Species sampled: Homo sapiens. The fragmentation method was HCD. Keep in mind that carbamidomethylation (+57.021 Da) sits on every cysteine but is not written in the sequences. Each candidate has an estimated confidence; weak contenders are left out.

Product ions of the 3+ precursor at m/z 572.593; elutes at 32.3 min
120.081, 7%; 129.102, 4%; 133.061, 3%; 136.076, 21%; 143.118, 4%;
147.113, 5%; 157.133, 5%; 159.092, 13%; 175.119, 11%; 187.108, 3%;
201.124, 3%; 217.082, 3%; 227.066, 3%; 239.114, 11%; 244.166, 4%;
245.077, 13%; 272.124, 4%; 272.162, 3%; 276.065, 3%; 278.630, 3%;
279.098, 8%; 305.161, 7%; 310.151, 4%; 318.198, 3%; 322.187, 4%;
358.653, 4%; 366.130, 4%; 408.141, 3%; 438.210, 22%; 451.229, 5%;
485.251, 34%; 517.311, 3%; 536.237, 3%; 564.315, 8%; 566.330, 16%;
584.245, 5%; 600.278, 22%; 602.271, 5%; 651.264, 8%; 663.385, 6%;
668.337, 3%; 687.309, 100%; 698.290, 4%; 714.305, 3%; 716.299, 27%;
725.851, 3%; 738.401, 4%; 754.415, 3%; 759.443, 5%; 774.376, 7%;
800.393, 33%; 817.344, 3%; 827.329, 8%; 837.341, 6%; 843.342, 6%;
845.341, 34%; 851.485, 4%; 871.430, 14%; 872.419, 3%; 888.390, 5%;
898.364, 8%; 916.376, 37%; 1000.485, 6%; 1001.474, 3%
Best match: HTAQYDEAISDYFR
Estimated probability: 0.99
Elemental formula: C76H106N20O26
Theoretical neutral mass: 1714.7587 Da
Taxon: Homo sapiens
Precursor neutral mass: 1714.757 Da
Residues the ladder does not order: H1-T2, Y5-D6
Fragment assignments: {"immonium F": 120.081, "immonium Y": 136.076, "y1": 175.119, "int. IS": 201.124, "int. DE-CO": 217.082, "int. DE-H2O": 227.066, "b2": 239.114, "int. DE": 245.077, "int. AIS": 272.162, "int. YD": 279.098, "y2-NH3": 305.161, "b3": 310.151, "y2": 322.187, "b6 2+": 358.653, "int. SDY": 366.130, "int. YDE": 408.141, "b4": 438.210, "y3": 485.251, "b5-NH3": 584.245, "y4": 600.278, "y5": 687.309, "b6-H2O": 698.290, "b6": 716.299, "y6": 800.393, "a7": 817.344, "b7-H2O": 827.329, "b7": 845.341, "y7": 871.430, "a8": 888.390, "b8-H2O": 898.364, "b8": 916.376}